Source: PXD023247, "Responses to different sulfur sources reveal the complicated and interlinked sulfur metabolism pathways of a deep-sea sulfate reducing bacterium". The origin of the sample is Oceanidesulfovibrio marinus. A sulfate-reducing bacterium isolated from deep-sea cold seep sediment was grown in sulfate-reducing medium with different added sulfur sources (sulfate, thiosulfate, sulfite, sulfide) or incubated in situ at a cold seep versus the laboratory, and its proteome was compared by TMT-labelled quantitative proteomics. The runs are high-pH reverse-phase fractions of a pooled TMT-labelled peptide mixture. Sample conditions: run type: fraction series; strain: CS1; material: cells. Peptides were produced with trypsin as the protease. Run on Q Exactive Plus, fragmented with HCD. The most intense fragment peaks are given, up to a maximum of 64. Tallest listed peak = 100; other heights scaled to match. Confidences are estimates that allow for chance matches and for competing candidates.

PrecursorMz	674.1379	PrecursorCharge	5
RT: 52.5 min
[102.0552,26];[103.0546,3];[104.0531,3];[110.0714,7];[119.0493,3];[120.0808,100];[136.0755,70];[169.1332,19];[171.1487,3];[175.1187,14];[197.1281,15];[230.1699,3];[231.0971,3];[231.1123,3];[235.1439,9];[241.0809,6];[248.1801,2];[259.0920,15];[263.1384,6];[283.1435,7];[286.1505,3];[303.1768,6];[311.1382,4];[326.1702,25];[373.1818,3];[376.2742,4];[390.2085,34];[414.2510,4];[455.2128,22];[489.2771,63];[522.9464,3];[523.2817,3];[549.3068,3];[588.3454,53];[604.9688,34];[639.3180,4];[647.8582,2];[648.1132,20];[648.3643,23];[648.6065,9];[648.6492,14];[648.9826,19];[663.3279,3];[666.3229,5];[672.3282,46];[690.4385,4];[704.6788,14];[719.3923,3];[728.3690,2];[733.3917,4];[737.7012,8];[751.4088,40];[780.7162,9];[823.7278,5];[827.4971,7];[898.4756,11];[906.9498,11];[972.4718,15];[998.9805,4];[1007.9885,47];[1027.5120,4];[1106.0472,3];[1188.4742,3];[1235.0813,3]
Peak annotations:
y(1): 175.1187
y(2): 303.1768
y(3): 390.2085
y(4): 489.2771
y(5): 588.3454
y(6): 751.4088
y(7): 898.4756
y(8): 1027.5120
b(4): 690.4385
b(5): 827.4971
b(5)^2: 414.2510
b(11)^2: 733.3917
b(12)^3: 522.9464
b(14)^2: 906.9498
b(14)^3: 604.9688
b(15)^2: 972.4718
b(15)^3: 648.6492
b(16)^2: 1007.9885
b(16)^3: 672.3282
b(17)^3: 704.6788
b(18)^2: 1106.0472
b(18)^3: 737.7012
b(19)^3: 780.7162
b(20)^2: 1235.0813
b(20)^3: 823.7278
y(2)-17: 286.1505
y(3)-17: 373.1818
b(16)-18^2: 998.9805
PV-28 internal: 169.1332
PV internal: 197.1281
EE-28 internal: 231.0971
YV-28 internal: 235.1439
EE-18 internal: 241.0809
EE internal: 259.0920
YV internal: 263.1384
FY-28 internal: 283.1435
FY internal: 311.1382
PVE internal: 326.1702
PVEE internal: 455.2128
immonium E: 102.0552
immonium M: 104.0531
immonium H: 110.0714
immonium F: 120.0808
immonium Y: 136.0755
cleaved tag: 230.1699
b(12)^3 iso1: 523.2817
b(15)^3 iso1: 648.9826
Sequence: [+229.1629]-LVFTHPFEAGHTMDMAPVEEFYVVSQR
Est. probability: 0.99
Could also be: nothing close
PTMs: a TMT 6/10/11-plex tag on the N-terminus; Intensity explained: 90%; Protein match: DUF4198 domain-containing protein (DQK91_18590, A0A6P1ZCS2); Order not shown by the fragments: L1-T4, P6-H11, M13-D14